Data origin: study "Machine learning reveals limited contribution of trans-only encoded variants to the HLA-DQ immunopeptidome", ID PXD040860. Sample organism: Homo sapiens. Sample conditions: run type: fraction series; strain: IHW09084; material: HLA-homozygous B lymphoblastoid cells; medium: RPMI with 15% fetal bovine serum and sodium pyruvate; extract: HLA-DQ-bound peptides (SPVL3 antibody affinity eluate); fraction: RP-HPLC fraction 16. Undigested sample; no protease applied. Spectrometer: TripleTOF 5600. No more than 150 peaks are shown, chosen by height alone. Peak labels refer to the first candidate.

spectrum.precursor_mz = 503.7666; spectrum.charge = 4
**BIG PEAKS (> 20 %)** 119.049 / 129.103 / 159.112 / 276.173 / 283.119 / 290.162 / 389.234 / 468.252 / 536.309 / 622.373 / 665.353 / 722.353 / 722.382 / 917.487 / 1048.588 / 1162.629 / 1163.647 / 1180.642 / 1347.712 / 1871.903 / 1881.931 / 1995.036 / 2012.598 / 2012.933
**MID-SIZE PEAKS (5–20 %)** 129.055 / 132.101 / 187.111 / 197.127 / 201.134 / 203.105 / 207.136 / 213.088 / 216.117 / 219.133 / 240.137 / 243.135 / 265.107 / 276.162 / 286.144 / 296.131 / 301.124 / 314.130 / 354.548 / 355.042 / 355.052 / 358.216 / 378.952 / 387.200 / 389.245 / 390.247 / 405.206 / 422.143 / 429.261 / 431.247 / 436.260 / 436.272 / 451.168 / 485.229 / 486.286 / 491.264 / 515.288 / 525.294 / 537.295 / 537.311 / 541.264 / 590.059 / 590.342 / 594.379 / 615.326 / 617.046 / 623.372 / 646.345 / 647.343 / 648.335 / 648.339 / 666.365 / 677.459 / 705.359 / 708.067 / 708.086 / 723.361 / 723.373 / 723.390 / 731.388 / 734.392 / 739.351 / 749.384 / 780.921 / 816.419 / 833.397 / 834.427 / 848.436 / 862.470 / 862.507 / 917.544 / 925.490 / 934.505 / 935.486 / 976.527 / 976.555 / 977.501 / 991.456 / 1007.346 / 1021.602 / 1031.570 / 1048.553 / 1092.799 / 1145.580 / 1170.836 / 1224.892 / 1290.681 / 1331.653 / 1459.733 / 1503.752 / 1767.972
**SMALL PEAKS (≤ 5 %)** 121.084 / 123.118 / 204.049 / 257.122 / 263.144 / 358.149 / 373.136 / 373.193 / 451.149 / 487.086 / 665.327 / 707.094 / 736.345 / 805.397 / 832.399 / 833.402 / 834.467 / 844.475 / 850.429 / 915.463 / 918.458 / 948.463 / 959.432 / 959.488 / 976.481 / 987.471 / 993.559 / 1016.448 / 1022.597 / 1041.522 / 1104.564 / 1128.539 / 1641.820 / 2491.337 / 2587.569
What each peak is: 1162.629 is b11+, 536.309 is y4+, 722.382 is y6+, 1048.588 is b10+, 665.353 is y5+, 159.112 is a2+, 1347.712 is b13+, 917.487 is b9-H2O+, 622.373 is b6+, 468.252 is b9++, 389.234 is y3+, 647.343 is y5-H2O+, 243.135 is y2-H2O+, 1031.570 is b10-NH3+, 537.311 is y4+ iso1, 132.101 is y1+, 436.272 is internal KLGH, 541.264 is internal PDTLN, 594.379 is a6+, 1145.580 is b11-NH3+, 1459.733 is b14-NH3+, 1290.681 is b12+, 623.372 is b6+ iso1, 705.359 is y6-NH3+, 187.111 is b2+, 648.335 is y5-NH3+, 833.397 is y7-NH3+, 723.390 is y6+ iso1, 935.486 is b9+, 918.458 is b9-NH3+, 850.429 is y7+, 834.467 is b8+
Top hit: SVKLGHPDTLNQGEFKEL
Estimated confidence: 0.99
Error: -0.1 ppm; Backbone bonds with an ion: 11 of 17; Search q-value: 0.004; Protein match: Protein S100-A9 (S100A9, P06702); Observed mass: 2011.037 Da; Order taken from the database: S1-V2, K3-H6, P7-D8, K16-E17